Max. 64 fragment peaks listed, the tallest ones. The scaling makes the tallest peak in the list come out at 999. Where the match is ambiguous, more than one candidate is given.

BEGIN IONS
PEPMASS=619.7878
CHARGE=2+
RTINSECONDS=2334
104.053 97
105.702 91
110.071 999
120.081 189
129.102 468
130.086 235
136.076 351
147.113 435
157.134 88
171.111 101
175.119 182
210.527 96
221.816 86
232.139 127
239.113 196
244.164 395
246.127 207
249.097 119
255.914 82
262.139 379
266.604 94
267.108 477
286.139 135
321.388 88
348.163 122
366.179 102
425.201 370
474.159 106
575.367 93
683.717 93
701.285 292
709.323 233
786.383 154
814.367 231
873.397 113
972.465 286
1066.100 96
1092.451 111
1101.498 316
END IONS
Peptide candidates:
  HEVDGYIYDK (secure, 99%)
PTMs: none
Calculated monoisotopic mass: 1237.5615 Da
Precursor error: -0.4 ppm
Matched intensity: 66%
Cleavages seen: 7 of 9
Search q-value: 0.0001
Measured neutral mass: 1237.561 Da
Matched peaks: imm(H) at 110.071, b2 at 267.108, y1-H2O at 129.102, y1 at 147.113, y2 at 262.139, y3 at 425.201, imm(Y) at 136.076, y9 at 1101.498, b6 at 701.285, y8 at 972.465, y1-NH3 at 130.086, b7 at 814.367, a2 at 239.113, b3-H2O at 348.163, b2-H2O at 249.097, y7 at 873.397, b9 at 1092.451, b3 at 366.179

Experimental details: Derived from Marchantia polymorpha. Experimental condition: run type: fraction series; material: thallus with rhizoids; pooled conditions: Tak-1, Tak-2, Mpfer-1, Mpmri-1; extract: strong cation exchange fractionation; fraction: SCX fraction 7. The peptides result from digestion with trypsin. Acquisition details: instrument Q Exactive Plus, fragmentation HCD.